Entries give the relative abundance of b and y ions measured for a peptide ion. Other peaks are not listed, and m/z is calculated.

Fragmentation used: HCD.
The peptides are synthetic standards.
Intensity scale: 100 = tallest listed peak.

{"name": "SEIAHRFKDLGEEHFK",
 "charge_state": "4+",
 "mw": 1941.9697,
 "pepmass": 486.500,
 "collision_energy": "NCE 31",
 "peaks": [[147.113,22.0,"y1"],[216.124,4.0,"y3++"],[217.082,48.0,"b2"],[280.645,5.0,"y4++"],[294.181,17.0,"y2"],[330.166,7.0,"b3"],[347.685,1.0,"b6++"],[362.189,1.0,"b9+++"],[373.677,4.0,"y6++"],[401.203,2.0,"b4"],[430.219,10.0,"y7++"],[431.240,10.0,"y3"],[469.246,9.0,"y11+++"],[485.267,2.0,"b8++"],[514.932,27.0,"y12+++"],[538.611,57.0,"y13+++"],[542.780,5.0,"b9++"],[550.606,3.0,"b14+++"],[551.780,1.0,"y9++"],[560.283,9.0,"y4"],[576.306,100.0,"y14+++"],[599.322,3.0,"b10++"],[619.320,13.0,"y15+++"],[625.314,5.0,"y10++"],[627.833,2.0,"b11++"],[689.325,4.0,"y5"],[692.354,5.0,"b12++"],[703.365,5.0,"y11++"],[746.347,15.0,"y6"],[756.876,5.0,"b13++"],[771.894,9.0,"y12++"],[807.413,11.0,"y13++"],[859.431,7.0,"y7"],[974.458,4.0,"y8"]]}

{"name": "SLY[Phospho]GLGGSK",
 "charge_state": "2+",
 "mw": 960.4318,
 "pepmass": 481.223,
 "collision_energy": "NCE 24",
 "peaks": [[147.113,2.0,"y1"],[201.123,28.0,"b2"],[234.145,1.0,"y2"],[291.166,2.0,"y3"],[348.188,11.0,"y4"],[437.707,19.0,"y8++"],[444.153,9.0,"b3"],[461.272,2.0,"y5"],[501.174,3.0,"b4"],[518.293,19.0,"y6"],[614.259,2.0,"b5"],[761.323,100.0,"y7"],[874.407,2.0,"y8"]]}

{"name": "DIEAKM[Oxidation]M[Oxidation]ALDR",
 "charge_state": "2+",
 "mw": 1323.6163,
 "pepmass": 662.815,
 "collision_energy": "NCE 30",
 "peaks": [[175.119,61.0,"y1"],[229.118,93.0,"b2"],[290.146,20.0,"y2"],[358.161,81.0,"b3"],[403.230,15.0,"y3"],[429.198,36.0,"b4"],[448.720,31.0,"y7++"],[474.267,18.0,"y4"],[484.239,100.0,"y8++"],[548.760,74.0,"y9++"],[557.293,26.0,"b5"],[605.302,45.0,"y10++"],[621.302,31.0,"y5"],[704.328,100.0,"b6"],[768.338,56.0,"y6"],[896.433,37.0,"y7"],[922.401,6.0,"b8"],[967.470,31.0,"y8"],[1035.485,2.0,"b9"],[1096.513,26.0,"y9"],[1150.512,10.0,"b10"]]}

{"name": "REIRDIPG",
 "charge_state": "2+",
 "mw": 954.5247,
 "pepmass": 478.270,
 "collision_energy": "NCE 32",
 "peaks": [[173.092,51.0,"y2"],[278.172,7.0,"b4++"],[286.151,3.0,"b2"],[286.176,3.0,"y3"],[335.685,100.0,"b5++"],[392.227,14.0,"b6++"],[399.235,3.0,"b3"],[440.754,4.0,"b7++"],[670.388,13.0,"y6"],[783.447,2.0,"b6"],[799.431,9.0,"y7"]]}

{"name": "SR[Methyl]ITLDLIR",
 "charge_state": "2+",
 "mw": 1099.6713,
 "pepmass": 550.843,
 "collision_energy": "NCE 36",
 "peaks": [[175.119,56.0,"y1"],[258.156,4.0,"b2"],[288.203,3.0,"y2"],[315.203,2.0,"y5++"],[350.703,4.0,"b6++"],[401.287,62.0,"y3"],[407.245,2.0,"b7++"],[472.288,3.0,"b4"],[507.327,2.0,"y8++"],[516.314,8.0,"y4"],[585.372,4.0,"b5"],[629.398,12.0,"y5"],[700.399,100.0,"b6"],[730.446,39.0,"y6"],[813.483,47.0,"b7"],[843.530,41.0,"y7"],[926.567,15.0,"b8"]]}

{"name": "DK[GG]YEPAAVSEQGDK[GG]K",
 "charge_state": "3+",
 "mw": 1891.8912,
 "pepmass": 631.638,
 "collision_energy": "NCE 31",
 "peaks": [[147.113,15.0,"y1"],[345.182,7.0,"y5++"],[358.172,12.0,"b2"],[374.169,10.0,"b5++"],[389.251,36.0,"y2"],[409.688,11.0,"b6++"],[445.206,20.0,"b7++"],[453.220,13.0,"y7++"],[494.740,5.0,"b8++"],[502.754,8.0,"y8++"],[504.278,14.0,"y3"],[521.235,9.0,"b3"],[538.256,11.0,"b9++"],[561.299,72.0,"y4"],[622.318,36.0,"y11++"],[650.278,30.0,"b4"],[689.358,29.0,"y5"],[818.368,56.0,"b6"],[889.405,100.0,"b7"],[905.432,99.0,"y7"],[988.473,22.0,"b8"],[1004.501,19.0,"y8"],[1075.538,15.0,"y9"],[1146.575,4.0,"y10"]]}

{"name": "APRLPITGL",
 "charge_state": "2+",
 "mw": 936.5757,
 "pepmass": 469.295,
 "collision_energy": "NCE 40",
 "peaks": [[132.102,94.0,"y1"],[169.097,4.0,"b2"],[189.123,100.0,"y2"],[219.645,7.0,"b4++"],[268.171,38.0,"b5++"],[290.171,17.0,"y3"],[325.198,55.0,"b3"],[375.237,2.0,"b7++"],[403.748,1.0,"b8++"],[438.282,83.0,"b4"],[500.308,1.0,"y5"],[535.335,18.0,"b5"],[648.419,65.0,"b6"],[749.467,13.0,"b7"],[769.493,4.0,"y7"],[806.488,20.0,"b8"],[866.546,4.0,"y8"]]}

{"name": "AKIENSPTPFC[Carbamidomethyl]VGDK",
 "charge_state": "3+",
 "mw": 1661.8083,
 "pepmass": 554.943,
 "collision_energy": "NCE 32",
 "peaks": [[147.113,9.0,"y1"],[200.139,14.0,"b2"],[262.140,3.0,"y2"],[289.634,1.0,"y5++"],[313.223,4.0,"b3"],[319.161,11.0,"y3"],[322.174,4.0,"b6++"],[370.701,3.0,"b7++"],[411.694,53.0,"y7++"],[418.230,10.0,"y4"],[421.224,4.0,"b8++"],[442.266,3.0,"b4"],[510.745,1.0,"y9++"],[556.309,5.0,"b5"],[578.260,28.0,"y5"],[623.300,6.0,"b11++"],[643.341,31.0,"b6"],[725.329,28.0,"y6"],[822.381,100.0,"y7"],[841.441,12.0,"b8"],[923.429,3.0,"y8"],[1020.482,3.0,"y9"]]}

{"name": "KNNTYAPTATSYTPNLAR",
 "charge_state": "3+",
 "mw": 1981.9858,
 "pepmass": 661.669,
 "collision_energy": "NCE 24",
 "peaks": [[175.119,6.0,"y1"],[246.156,3.0,"y2"],[285.672,20.0,"y5++"],[336.195,9.0,"y6++"],[395.198,3.0,"b7++"],[445.722,4.0,"b8++"],[458.236,10.0,"b4"],[461.243,3.0,"y8++"],[481.241,8.0,"b9++"],[511.767,6.0,"y9++"],[531.764,11.0,"b10++"],[547.285,3.0,"y10++"],[570.336,100.0,"y5"],[575.280,7.0,"b11++"],[621.299,13.0,"b5"],[646.336,12.0,"y12++"],[671.383,73.0,"y6"],[681.854,4.0,"y13++"],[692.336,37.0,"b6"],[707.336,14.0,"b13++"],[834.447,57.0,"y7"],[890.437,11.0,"b8"],[921.479,42.0,"y8"],[961.474,18.0,"b9"],[1022.527,20.0,"y9"],[1062.521,9.0,"b10"],[1093.564,3.0,"y10"],[1149.553,7.0,"b11"],[1194.611,3.0,"y11"],[1312.617,5.0,"b12"],[1413.664,4.0,"b13"]]}

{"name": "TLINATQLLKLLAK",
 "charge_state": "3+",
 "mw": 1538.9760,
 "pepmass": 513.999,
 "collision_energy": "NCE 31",
 "peaks": [[147.113,7.0,"y1"],[215.139,44.0,"b2"],[218.150,9.0,"y2"],[328.223,3.0,"b3"],[331.234,4.0,"y3"],[444.318,5.0,"y4"],[463.823,2.0,"y8++"],[514.347,11.0,"y9++"],[549.866,19.0,"y10++"],[572.413,5.0,"y5"],[606.887,63.0,"y11++"],[663.429,100.0,"y12++"],[685.497,7.0,"y6"],[719.971,5.0,"y13++"],[798.581,6.0,"y7"],[926.640,5.0,"y8"],[1027.687,5.0,"y9"],[1098.724,4.0,"y10"],[1212.767,1.0,"y11"]]}

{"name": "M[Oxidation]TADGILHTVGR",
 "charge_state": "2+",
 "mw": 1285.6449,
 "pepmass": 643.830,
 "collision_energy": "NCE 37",
 "peaks": [[175.119,21.0,"y1"],[232.140,25.0,"y2"],[249.090,58.0,"b2"],[320.127,9.0,"b3"],[331.209,22.0,"y3"],[341.703,11.0,"y6++"],[398.245,3.0,"y7++"],[426.756,16.0,"y8++"],[432.257,63.0,"y4"],[435.154,6.0,"b4"],[484.270,8.0,"y9++"],[492.176,6.0,"b5"],[519.788,10.0,"y10++"],[569.315,90.0,"y5"],[570.312,18.0,"y11++"],[605.260,2.0,"b6"],[682.399,100.0,"y6"],[795.484,14.0,"y7"],[852.505,85.0,"y8"],[967.532,64.0,"y9"],[1038.569,63.0,"y10"],[1139.617,17.0,"y11"]]}

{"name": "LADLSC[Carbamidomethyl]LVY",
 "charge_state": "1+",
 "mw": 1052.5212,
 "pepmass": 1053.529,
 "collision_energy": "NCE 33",
 "peaks": [[185.128,8.0,"b2"],[281.150,10.0,"y2"],[300.155,100.0,"b3"],[413.239,38.0,"b4"],[500.271,31.0,"b5"],[660.302,81.0,"b6"],[773.386,30.0,"b7"],[872.455,12.0,"b8"]]}